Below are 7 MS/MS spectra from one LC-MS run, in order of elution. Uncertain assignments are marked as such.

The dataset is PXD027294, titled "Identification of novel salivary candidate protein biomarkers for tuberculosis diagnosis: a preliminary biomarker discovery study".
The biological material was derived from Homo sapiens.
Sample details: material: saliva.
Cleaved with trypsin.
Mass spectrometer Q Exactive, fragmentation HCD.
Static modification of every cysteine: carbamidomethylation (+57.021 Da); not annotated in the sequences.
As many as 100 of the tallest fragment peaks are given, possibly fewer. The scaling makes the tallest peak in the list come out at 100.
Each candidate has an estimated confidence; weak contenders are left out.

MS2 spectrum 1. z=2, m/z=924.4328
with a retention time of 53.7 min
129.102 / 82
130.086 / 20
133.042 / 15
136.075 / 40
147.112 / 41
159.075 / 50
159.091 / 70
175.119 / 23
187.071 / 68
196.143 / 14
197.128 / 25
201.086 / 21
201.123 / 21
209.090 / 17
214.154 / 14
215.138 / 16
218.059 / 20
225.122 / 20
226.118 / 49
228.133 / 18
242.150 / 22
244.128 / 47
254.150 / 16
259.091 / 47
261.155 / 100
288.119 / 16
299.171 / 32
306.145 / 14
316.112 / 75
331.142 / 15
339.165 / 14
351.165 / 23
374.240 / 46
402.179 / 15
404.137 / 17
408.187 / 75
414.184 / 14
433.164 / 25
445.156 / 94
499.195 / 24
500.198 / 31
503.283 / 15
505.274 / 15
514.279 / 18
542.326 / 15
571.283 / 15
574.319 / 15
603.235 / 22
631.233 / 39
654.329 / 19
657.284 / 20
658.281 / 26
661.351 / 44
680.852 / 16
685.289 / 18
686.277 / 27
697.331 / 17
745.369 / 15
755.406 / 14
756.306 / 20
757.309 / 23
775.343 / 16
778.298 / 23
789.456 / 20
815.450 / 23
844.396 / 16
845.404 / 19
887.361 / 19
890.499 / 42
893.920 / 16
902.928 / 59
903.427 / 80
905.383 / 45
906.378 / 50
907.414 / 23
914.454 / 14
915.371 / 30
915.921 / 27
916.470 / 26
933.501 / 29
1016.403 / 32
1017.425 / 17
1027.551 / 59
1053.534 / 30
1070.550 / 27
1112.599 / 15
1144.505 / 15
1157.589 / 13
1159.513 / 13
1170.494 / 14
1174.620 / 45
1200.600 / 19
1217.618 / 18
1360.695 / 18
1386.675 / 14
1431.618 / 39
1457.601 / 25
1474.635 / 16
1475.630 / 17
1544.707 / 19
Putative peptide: DAEEWFHTK[Carbamyl]SAELNK
Posterior probability: 0.80
Observed mass: 1846.851 Da
Peak identities: [(129.102, "y1-H2O"), (130.086, "y1-NH3"), (147.112, "y1"), (159.075, "a2"), (159.091, "immonium W"), (187.071, "b2"), (244.128, "y2-NH3"), (261.155, "y2"), (288.119, "a3"), (316.112, "b3"), (374.240, "y3"), (445.156, "b4"), (503.283, "y4"), (574.319, "y5"), (631.233, "b5"), (661.351, "y6"), (778.298, "b6"), (915.371, "b7"), (915.921, "precursor-NH3++"), (916.470, "y8-NH3"), (933.501, "y8"), (1016.403, "b8"), (1053.534, "y9-NH3"), (1070.550, "y9"), (1170.494, "b9-NH3"), (1200.600, "y10-NH3"), (1217.618, "y10"), (1386.675, "y11-NH3"), (1457.601, "b12-NH3"), (1474.635, "b12"), (1475.630, "b12 iso1")]

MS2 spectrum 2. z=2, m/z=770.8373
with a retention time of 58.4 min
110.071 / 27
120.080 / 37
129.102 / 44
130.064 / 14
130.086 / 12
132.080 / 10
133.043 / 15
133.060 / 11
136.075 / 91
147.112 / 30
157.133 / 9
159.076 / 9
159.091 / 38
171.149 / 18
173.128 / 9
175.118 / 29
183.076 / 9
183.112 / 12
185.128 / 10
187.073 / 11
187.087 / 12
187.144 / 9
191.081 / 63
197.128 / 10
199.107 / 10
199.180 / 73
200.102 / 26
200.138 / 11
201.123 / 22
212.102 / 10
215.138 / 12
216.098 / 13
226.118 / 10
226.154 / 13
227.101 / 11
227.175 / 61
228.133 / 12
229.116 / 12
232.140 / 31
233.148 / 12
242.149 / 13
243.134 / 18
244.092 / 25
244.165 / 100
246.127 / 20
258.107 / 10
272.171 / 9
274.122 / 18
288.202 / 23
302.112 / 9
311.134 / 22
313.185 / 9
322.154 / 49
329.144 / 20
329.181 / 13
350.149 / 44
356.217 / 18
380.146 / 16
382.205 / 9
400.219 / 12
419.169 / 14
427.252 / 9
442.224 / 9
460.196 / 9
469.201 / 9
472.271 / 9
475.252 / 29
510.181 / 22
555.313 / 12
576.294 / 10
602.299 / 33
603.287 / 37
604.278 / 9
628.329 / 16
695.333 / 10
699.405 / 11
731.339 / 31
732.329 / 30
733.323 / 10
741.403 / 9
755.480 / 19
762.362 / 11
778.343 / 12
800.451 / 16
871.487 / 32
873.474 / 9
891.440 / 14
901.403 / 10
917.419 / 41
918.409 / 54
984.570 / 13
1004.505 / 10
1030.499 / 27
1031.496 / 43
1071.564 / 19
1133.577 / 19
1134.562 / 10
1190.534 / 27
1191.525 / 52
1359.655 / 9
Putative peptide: YWCLWEGAQN[Deamidated]GR
Posterior probability: 0.90
Not ruled out: YWCLWEGAQ[Deamidated]NGR, 0.05
The peaks do not settle the modification site.
Molecular formula: C69H93N19O20S | Bonds covered: 7 of 11 | Protein match: Polymeric immunoglobulin receptor (PIGR, P01833) | Residues: 383-394 | Observed mass: 1539.660 Da
Peak identities under the best match: [(133.043, "immonium C(cam)"), (136.075, "immonium Y"), (159.091, "immonium W"), (175.118, "y1"), (232.140, "y2"), (258.107, "internal-EGA"), (322.154, "a2"), (350.149, "b2"), (510.181, "b3"), (603.287, "y6"), (732.329, "y7"), (918.409, "y8"), (1031.496, "y9"), (1191.525, "y10")]

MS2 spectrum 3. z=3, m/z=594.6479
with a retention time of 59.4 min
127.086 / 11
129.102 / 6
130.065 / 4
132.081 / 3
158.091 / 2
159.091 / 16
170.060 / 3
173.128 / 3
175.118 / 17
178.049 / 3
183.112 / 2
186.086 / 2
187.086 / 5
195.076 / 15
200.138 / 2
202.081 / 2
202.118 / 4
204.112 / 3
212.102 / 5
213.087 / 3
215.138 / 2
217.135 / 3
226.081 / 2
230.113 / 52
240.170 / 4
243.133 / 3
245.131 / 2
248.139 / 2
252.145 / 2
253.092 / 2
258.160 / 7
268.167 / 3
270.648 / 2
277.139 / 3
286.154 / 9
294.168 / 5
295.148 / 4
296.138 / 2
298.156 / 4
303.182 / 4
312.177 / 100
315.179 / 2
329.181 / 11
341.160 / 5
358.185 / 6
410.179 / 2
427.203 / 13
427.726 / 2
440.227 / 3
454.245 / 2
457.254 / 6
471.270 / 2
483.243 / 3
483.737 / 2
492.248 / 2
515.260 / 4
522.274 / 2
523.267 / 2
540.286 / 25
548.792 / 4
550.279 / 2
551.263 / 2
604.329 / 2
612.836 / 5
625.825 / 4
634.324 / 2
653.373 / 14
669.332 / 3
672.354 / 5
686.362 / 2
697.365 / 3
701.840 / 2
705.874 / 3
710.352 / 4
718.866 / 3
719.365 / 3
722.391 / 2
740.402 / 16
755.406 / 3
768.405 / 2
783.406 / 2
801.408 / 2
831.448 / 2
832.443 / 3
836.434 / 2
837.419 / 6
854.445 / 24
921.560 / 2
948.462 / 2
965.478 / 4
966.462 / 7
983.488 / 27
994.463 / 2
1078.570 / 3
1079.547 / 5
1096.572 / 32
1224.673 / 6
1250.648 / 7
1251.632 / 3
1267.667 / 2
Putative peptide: TQVWK[Carbamyl]LENSLLDHR
Posterior probability: 0.90
Molecular formula: C78H124N24O24 | Bonds covered: 12 of 13 | Protein match: Carbonic anhydrase 6 (CA6, P23280) | Residues: 242-255 | Observed mass: 1780.922 Da
Peak identities: [(158.091, "y1-NH3"), (159.091, "immonium W"), (175.118, "y1"), (202.081, "internal-NS"), (202.118, "a2"), (212.102, "b2-H2O"), (213.087, "b2-NH3"), (215.138, "internal-LE-CO"), (230.113, "b2"), (243.133, "internal-LE"), (253.092, "internal-DH"), (258.160, "internal-VW-CO"), (270.648, "y4++"), (286.154, "internal-VW"), (294.168, "y2-H2O"), (295.148, "y2-NH3"), (312.177, "y2"), (329.181, "b3"), (358.185, "internal-WK[Carbamyl]"), (410.179, "y3-NH3"), (427.203, "y3"), (427.726, "y7++"), (457.254, "internal-VWK[Carbamyl]"), (471.270, "internal-WK[Carbamyl]L"), (483.243, "y8-H2O++"), (483.737, "y8-NH3++"), (492.248, "y8++"), (515.260, "b4"), (522.274, "y4-H2O"), (540.286, "y4"), (548.792, "y9++"), (625.825, "y10-NH3++"), (653.373, "y5"), (669.332, "b5-NH3"), (686.362, "b5"), (718.866, "y11-NH3++"), (719.365, "y11-NH3++ iso1"), (722.391, "y6-H2O"), (740.402, "y6"), (768.405, "y12-NH3++"), (836.434, "y7-H2O"), (837.419, "y7-NH3"), (854.445, "y7"), (965.478, "y8-H2O"), (966.462, "y8-NH3"), (983.488, "y8"), (1078.570, "y9-H2O"), (1079.547, "y9-NH3"), (1096.572, "y9"), (1250.648, "y10-NH3"), (1267.667, "y10")]

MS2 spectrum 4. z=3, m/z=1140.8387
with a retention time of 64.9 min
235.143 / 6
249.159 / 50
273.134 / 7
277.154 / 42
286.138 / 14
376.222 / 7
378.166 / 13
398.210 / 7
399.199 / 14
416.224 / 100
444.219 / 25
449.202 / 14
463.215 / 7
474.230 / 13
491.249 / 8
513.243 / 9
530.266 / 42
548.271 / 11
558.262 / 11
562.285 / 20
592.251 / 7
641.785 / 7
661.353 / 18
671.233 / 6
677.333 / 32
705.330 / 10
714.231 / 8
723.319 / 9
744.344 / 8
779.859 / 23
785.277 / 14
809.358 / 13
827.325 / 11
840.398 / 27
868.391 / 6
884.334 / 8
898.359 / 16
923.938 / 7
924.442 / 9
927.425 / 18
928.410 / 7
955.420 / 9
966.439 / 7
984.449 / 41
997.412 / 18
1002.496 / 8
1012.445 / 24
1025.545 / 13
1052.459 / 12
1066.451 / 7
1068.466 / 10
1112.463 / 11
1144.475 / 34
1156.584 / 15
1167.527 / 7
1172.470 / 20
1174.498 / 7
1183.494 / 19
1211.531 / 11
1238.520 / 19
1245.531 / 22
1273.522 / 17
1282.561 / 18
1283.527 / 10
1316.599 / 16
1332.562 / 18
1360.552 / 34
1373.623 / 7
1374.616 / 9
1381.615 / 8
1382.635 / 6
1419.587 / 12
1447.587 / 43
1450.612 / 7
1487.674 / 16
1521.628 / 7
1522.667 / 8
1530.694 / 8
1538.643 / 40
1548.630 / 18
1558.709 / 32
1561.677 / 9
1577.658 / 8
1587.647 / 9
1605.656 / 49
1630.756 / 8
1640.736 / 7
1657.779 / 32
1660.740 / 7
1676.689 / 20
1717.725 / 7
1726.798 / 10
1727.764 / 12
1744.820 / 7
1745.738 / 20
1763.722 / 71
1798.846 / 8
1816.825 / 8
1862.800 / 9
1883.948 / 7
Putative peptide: IYVDAVINHMCGNAVSAGTSS[Formyl]TCGSYFNPGSR
Posterior probability: 0.30
Not ruled out: IYVDAVINHMCGNAVSAGTS[Formyl]STCGSYFNPGSR, 0.25; IYVDAVINHMCGNAVSAGTSST[Formyl]CGSYFNPGSR, 0.20; IYVDAVINHMCGNAVSAGT[Formyl]SSTCGSYFNPGSR, 0.10
The peaks do not settle the modification site.
Observed mass: 3419.494 Da
Peak identities under the best match: [(249.159, "a2"), (277.154, "b2"), (286.138, "internal-VDA"), (376.222, "b3"), (378.166, "internal-YVD"), (398.210, "y4-H2O"), (399.199, "y4-NH3"), (416.224, "y4"), (449.202, "internal-YVDA"), (491.249, "b4"), (513.243, "y5-NH3"), (530.266, "y5"), (562.285, "b5"), (661.353, "b6"), (677.333, "y6"), (744.344, "b13++"), (779.859, "b14++"), (840.398, "y7"), (927.425, "y8"), (966.439, "y9-H2O"), (984.449, "y9"), (1025.545, "b9"), (1144.475, "y10"), (1156.584, "b10"), (1245.531, "y11"), (1316.599, "b11"), (1360.552, "y12"), (1373.623, "b12"), (1374.616, "b12 iso1"), (1447.587, "y13"), (1487.674, "b13"), (1548.630, "y14"), (1558.709, "b14"), (1587.647, "y15-H2O"), (1605.656, "y15"), (1640.736, "b15-NH3"), (1657.779, "b15"), (1676.689, "y16"), (1726.798, "b16-H2O"), (1744.820, "b16"), (1763.722, "y17"), (1862.800, "y18")]

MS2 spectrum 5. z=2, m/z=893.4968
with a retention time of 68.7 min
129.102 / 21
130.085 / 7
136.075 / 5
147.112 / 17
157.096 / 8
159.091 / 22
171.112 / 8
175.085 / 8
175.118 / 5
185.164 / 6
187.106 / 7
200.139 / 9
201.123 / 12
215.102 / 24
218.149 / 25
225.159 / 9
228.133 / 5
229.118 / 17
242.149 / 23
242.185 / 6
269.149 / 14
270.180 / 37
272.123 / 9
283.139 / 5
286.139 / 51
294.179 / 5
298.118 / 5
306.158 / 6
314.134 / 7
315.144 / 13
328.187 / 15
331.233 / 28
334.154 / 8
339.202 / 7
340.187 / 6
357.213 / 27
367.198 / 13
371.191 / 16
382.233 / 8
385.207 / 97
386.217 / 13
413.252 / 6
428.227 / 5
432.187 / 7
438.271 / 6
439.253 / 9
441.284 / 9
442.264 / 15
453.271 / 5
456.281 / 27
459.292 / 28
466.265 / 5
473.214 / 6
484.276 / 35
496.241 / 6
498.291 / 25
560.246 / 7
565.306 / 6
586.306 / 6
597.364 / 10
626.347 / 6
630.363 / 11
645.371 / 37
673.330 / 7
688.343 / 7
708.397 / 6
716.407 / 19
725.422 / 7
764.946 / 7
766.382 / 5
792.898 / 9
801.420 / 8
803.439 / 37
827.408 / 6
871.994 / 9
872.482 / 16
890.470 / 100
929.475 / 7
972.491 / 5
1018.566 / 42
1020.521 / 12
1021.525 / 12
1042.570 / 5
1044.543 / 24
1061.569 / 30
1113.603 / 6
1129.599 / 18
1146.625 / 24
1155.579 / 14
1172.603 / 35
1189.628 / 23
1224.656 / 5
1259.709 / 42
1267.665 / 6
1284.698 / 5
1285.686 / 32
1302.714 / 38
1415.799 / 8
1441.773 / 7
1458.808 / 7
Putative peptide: VDLGVLQK[Carbamyl]SSAWQLAK
Posterior probability: 0.90
Molecular formula: C80H132N22O24 | Bonds covered: 14 of 15 | Protein match: BPI fold-containing family A member 2 (BPIFA2, Q96DR5) | Residues: 60-75 | Observed mass: 1784.979 Da
Peak identities: [(129.102, "y1-H2O"), (130.085, "y1-NH3"), (147.112, "y1"), (157.096, "internal-GV"), (159.091, "immonium W"), (171.112, "internal-LG"), (187.106, "a2"), (200.139, "y2-H2O"), (201.123, "y2-NH3"), (215.102, "b2"), (218.149, "y2"), (229.118, "internal-DL"), (242.149, "internal-LQ"), (270.180, "internal-LGV"), (286.139, "internal-DLG"), (315.144, "internal-WQ"), (328.187, "b3"), (331.233, "y3"), (357.213, "a4"), (367.198, "b4-H2O"), (385.207, "b4"), (413.252, "internal-LQK[Carbamyl]"), (428.227, "internal-WQL"), (432.187, "internal-SSAW"), (441.284, "y4-H2O"), (442.264, "y4-NH3"), (456.281, "a5"), (459.292, "y4"), (466.265, "b5-H2O"), (473.214, "internal-SAWQ"), (484.276, "b5"), (597.364, "b6"), (645.371, "y5"), (708.397, "b7-NH3"), (716.407, "y6"), (725.422, "b7"), (803.439, "y7"), (890.470, "y8"), (1044.543, "y9-NH3"), (1061.569, "y9"), (1172.603, "y10-NH3"), (1189.628, "y10"), (1284.698, "y11-H2O"), (1285.686, "y11-NH3"), (1302.714, "y11"), (1441.773, "y13-NH3"), (1458.808, "y13")]

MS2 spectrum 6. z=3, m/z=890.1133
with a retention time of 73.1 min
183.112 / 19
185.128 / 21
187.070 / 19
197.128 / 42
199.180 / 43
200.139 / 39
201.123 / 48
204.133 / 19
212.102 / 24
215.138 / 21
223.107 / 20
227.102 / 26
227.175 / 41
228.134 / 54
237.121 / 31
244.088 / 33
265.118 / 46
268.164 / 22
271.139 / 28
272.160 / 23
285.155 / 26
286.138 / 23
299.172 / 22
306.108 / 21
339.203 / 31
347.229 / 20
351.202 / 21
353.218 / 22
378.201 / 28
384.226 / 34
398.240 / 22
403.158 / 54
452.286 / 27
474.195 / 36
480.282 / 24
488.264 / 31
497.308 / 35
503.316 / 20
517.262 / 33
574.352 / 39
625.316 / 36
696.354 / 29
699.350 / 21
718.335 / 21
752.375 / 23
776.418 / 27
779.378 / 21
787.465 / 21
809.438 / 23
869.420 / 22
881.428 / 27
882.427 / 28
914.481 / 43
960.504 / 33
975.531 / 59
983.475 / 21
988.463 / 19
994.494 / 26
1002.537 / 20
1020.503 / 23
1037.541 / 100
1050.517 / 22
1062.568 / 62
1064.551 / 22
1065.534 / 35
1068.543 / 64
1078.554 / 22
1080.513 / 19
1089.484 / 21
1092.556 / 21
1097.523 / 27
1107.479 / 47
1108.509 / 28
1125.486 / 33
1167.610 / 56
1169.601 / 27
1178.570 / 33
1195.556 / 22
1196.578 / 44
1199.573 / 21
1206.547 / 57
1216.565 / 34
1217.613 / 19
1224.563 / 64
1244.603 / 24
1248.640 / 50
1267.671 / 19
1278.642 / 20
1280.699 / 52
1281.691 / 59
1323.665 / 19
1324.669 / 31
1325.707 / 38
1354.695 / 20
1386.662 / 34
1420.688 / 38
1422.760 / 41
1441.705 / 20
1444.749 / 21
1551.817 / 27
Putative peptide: GWVLGEHGDSSVPVWSGMNVAGVSLK
Posterior probability: 0.90
Molecular formula: C119H182N32O36S | Bonds covered: 10 of 25 | Protein match: L-lactate dehydrogenase A chain (LDHA, P00338) | Residues: 187-212 | Observed mass: 2667.318 Da
Peak identities: [(215.138, "y4-NH3++"), (228.134, "internal-VAG"), (285.155, "internal-NVA"), (347.229, "y3"), (488.264, "y10++"), (503.316, "y5"), (574.352, "y6"), (779.378, "b7"), (787.465, "y8"), (975.531, "y10"), (1062.568, "y11"), (1107.479, "b11-H2O"), (1125.486, "b11"), (1196.578, "b24-NH3++"), (1206.547, "b12-H2O"), (1224.563, "b12"), (1248.640, "y12"), (1420.688, "b14"), (1444.749, "y14")]

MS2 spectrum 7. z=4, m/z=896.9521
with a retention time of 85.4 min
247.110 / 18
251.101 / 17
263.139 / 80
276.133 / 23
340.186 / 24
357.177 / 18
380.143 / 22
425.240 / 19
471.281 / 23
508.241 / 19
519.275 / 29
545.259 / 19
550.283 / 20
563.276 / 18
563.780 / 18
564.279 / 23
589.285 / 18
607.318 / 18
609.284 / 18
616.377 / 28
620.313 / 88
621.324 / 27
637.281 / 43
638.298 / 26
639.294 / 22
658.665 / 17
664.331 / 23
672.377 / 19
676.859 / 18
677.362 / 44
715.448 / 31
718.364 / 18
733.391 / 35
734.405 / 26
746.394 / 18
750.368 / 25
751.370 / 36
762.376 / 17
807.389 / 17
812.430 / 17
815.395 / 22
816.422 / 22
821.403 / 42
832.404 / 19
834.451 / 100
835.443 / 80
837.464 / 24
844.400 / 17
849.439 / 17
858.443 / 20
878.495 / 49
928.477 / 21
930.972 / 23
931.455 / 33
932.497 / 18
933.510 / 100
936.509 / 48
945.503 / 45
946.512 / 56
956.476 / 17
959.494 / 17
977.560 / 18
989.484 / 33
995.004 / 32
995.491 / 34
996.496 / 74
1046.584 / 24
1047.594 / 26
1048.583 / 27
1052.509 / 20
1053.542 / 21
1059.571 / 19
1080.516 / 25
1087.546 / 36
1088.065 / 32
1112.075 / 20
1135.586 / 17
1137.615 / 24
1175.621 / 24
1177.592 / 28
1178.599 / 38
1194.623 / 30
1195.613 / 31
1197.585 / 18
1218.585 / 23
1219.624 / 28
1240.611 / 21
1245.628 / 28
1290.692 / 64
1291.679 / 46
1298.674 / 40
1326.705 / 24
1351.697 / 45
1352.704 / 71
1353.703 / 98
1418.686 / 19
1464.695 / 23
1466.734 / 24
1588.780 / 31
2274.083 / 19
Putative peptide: LVFQQDTLPNVPGMYTLEASGQGCVYVQTVLR at M+1
Posterior probability: 0.75
Not ruled out: LVFQQDTLPN[Deamidated]VPGMYTLEASGQGCVYVQTVLR, 0.10
A deamidated peptide is hard to tell from a heavier isotope of the unmodified one.
Protein match: Alpha-2-macroglobulin-like protein 1 (A2ML1, A8K2U0) | Residues: 1284-1315 | Observed mass: 3583.779 Da (M+1 peak)
Peak identities under the best match: [(471.281, "y4-NH3"), (616.377, "y5"), (715.448, "y6"), (815.395, "b7-NH3"), (832.404, "b7"), (878.495, "y7"), (928.477, "b8-NH3"), (945.503, "b8"), (946.512, "b8 iso1"), (977.560, "y8"), (1137.615, "y9"), (1177.592, "y10-NH3"), (1178.599, "y10-NH3 iso1"), (1194.623, "y10"), (1352.704, "b12"), (1353.703, "b12 iso1"), (1418.686, "y26-NH3++"), (1466.734, "y13")]